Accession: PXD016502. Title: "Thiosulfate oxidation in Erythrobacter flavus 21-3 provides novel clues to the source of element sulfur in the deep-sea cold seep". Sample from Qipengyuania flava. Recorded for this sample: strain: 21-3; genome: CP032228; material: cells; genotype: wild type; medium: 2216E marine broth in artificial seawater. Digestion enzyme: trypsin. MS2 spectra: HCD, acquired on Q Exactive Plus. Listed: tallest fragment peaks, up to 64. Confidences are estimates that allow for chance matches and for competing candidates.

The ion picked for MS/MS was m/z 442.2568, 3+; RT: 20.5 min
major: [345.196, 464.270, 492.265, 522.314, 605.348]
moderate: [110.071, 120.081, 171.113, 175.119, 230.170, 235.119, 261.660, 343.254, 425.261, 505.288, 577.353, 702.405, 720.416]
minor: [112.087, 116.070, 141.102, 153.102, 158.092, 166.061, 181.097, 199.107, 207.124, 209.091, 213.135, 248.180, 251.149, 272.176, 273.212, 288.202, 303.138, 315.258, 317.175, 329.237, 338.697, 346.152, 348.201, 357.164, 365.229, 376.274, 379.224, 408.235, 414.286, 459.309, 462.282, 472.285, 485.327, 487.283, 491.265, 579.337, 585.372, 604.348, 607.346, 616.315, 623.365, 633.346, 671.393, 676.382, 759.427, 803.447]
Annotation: 175.12 is y(1) +R; 288.20 is y(2) +L; 425.26 is y(3) +H; 213.14 is y(3)(2+); 522.31 is y(4) +P; 261.66 is y(4)(2+); 623.37 is y(5) +T; 720.42 is y(6) +P; 345.20 is b(1) +(+229.16)-D; 492.27 is b(2) +F; 605.35 is b(3) +L; 702.41 is b(4) +P; 803.45 is b(5) +T; 158.09 is y(1)-NH3; 408.24 is y(3)-NH3; 505.29 is y(4)-NH3; 464.27 is a(2); 577.35 is a(3); 171.11 is internal-PT-CO; 181.10 is internal-PT-H2O; 199.11 is internal-PT; 207.12 is internal-PH-CO; 235.12 is internal-PH; 251.15 is internal-HL; 348.20 is internal-PHL; 110.07 is immonium H; 112.09 is immonium R-NH3; 120.08 is immonium F; 230.17 is cleaved tag
Rank 1: (+229.16)-DFLPTPHLR
Estimated probability: 0.99
Next best: -
PTMs: a TMT 6/10/11-plex tag on the N-terminus
Calculated monoisotopic mass: 1323.7502 Da
Explained intensity: 84%
Cleavages seen: 8 of 8
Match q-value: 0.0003
Measured neutral mass: 1323.749 Da
Order not shown by the fragments: none